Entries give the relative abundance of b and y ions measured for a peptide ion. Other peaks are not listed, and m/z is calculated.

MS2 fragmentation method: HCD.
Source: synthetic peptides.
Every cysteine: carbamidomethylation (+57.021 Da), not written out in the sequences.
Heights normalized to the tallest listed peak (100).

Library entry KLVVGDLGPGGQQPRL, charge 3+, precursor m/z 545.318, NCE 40
[132.102]=1 [y1]
[242.186]=4 [b2]
[288.203]=5 [y2]
[341.255]=12 [b3]
[385.256]=46 [y3]
[426.738]=43 [y8 2+]
[440.323]=9 [b4]
[455.249]=4 [y9 2+]
[497.345]=5 [b5]
[513.314]=28 [y4]
[612.372]=49 [b6]
[625.349]=2 [b13 2+]
[641.373]=13 [y5]
[698.394]=32 [y6]
[725.456]=5 [b7]
[755.416]=100 [y7]
[782.477]=20 [b8]
[852.469]=34 [y8]
[909.490]=14 [y9]

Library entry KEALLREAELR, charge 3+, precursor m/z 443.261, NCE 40
[175.119]=100 [y1]
[258.145]=4 [b2]
[288.203]=56 [y2]
[387.217]=4 [y6 2+]
[417.246]=6 [y3]
[443.759]=11 [y7 2+]
[488.283]=15 [y4]
[500.301]=10 [y8 2+]
[535.819]=65 [y9 2+]
[600.341]=95 [y10 2+]
[617.325]=24 [y5]

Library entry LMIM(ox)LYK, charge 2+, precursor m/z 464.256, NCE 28
[147.113]=22 [y1]
[245.132]=21 [b2]
[310.176]=12 [y2]
[342.193]=4 [y5 2+]
[407.714]=4 [y6 2+]
[423.260]=9 [y3]
[505.251]=5 [b4]
[570.296]=17 [y4]
[618.335]=3 [b5]
[683.380]=100 [y5]
[814.420]=56 [y6]

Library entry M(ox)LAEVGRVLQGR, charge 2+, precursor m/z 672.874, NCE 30
[175.119]=50 [y1]
[261.127]=50 [b2]
[332.164]=25 [b3]
[442.775]=100 [y8 2+]